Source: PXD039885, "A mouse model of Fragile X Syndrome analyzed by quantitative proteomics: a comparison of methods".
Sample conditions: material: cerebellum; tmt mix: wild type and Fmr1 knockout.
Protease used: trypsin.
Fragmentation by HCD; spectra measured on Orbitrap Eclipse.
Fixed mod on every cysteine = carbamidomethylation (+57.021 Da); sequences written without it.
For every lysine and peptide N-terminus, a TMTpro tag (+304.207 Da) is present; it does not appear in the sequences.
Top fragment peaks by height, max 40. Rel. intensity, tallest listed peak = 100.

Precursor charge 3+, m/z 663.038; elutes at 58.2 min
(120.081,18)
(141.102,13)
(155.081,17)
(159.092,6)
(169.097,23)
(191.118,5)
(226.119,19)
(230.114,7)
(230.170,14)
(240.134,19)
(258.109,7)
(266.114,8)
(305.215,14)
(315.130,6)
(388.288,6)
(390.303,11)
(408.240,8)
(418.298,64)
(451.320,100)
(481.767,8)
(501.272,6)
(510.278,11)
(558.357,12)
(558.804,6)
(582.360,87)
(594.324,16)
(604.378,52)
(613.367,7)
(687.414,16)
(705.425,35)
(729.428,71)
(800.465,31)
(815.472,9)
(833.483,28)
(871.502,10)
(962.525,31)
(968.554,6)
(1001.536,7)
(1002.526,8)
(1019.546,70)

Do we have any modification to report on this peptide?
The answer is no.

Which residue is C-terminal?
Lysine, written K.

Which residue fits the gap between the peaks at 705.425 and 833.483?
The interval measures 128.058 and matches glutamine (Q), residue mass 128.059.

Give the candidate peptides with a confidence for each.
LWTQEGPAAFMK [very high]

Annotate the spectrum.
451.320 -> y1 | 582.360 -> y2 | 729.428 -> y3 | 800.465 -> y4 | 871.502 -> y5 | 968.554 -> y6 | 418.298 -> b1 | 604.378 -> b2 | 705.425 -> b3 | 833.483 -> b4 | 962.525 -> b5 | 1019.546 -> b6 | 687.414 -> b3-H2O | 815.472 -> b4-H2O | 1001.536 -> b6-H2O | 1002.526 -> b6-NH3 | 390.303 -> a1 | 141.102 -> internal PA-CO | 155.081 -> internal GP | 169.097 -> internal PA | 226.119 -> internal GPA | 230.114 -> internal TQ | 240.134 -> internal PAA | 258.109 -> internal QE | 315.130 -> internal QEG | 120.081 -> imm. F | 159.092 -> imm. W | 305.215 -> whole tag

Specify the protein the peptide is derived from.
Mitochondrial glutamate carrier 2 (Slc25a18, Q9DB41), residues 276 to 287.

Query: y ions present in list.
y1, y2, y3, y4, y5 and y6.

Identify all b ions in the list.
b1, b2, b3, b4, b5 and b6.